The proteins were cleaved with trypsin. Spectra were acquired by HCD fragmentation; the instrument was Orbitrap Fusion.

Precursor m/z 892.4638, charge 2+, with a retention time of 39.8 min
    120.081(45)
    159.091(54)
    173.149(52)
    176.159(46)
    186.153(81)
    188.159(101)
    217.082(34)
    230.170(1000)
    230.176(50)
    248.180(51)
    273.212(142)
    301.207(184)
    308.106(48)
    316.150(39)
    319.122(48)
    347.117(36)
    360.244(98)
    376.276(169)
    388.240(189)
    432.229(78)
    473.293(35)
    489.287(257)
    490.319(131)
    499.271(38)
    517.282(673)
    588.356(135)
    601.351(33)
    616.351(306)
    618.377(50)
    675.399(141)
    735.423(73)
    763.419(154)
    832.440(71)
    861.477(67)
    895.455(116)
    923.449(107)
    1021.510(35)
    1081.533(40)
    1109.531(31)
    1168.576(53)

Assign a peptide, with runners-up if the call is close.
[TMT6plex]-ASEVFC[Carbamidomethyl]WGQNK[TMT6plex] (high)

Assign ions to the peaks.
{"120.081": "immonium F", "159.091": "immonium W", "217.082": "internal-SE", "230.170": "cleaved tag", "273.212": "a1", "301.207": "b1", "308.106": "internal-FC[Carbamidomethyl]", "316.150": "internal-SEV", "319.122": "internal-C[Carbamidomethyl]W-CO", "347.117": "internal-C[Carbamidomethyl]W", "360.244": "a2", "376.276": "y1", "388.240": "b2", "473.293": "y2-NH3", "489.287": "a3", "490.319": "y2", "499.271": "b3-H2O", "517.282": "b3", "588.356": "a4", "601.351": "y3-NH3", "616.351": "b4", "618.377": "y3", "675.399": "y4", "735.423": "a5", "763.419": "b5", "861.477": "y5", "895.455": "a6", "923.449": "b6", "1021.510": "y6", "1081.533": "a7", "1109.531": "b7", "1168.576": "y7"}

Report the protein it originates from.
Probable E3 ubiquitin-protein ligase HERC4 (Herc4, Q5PQN1), residues 155 to 165; it is shared, with other genes numbering 1.

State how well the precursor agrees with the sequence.
The theoretical m/z is 892.4637, which gives an error of +0.1 ppm.

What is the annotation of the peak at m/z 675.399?
m/z 675.399, ion y4, the last 4 residues (GQNK), charge 1+.

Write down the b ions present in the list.
b1, b2, b3, b4, b5, b6 and b7.